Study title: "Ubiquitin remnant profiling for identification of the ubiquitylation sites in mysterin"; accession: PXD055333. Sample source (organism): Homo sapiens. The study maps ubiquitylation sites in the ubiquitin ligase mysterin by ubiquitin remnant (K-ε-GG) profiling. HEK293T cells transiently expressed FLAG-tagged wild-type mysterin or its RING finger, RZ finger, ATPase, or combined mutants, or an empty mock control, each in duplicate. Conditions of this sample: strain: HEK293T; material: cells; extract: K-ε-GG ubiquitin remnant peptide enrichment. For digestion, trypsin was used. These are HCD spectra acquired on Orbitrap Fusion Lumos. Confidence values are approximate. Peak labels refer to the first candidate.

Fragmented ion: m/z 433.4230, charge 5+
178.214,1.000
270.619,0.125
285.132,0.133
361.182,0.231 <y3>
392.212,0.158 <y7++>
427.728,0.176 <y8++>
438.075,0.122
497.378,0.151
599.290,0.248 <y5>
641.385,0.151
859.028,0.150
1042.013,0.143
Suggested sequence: LLFHPNC[Carbamidomethyl]GQK[GG]AAITHEGR
Est. probability: 0.60
Alternatives: another sequence or form (0.40)
Measured neutral mass: 2162.079 Da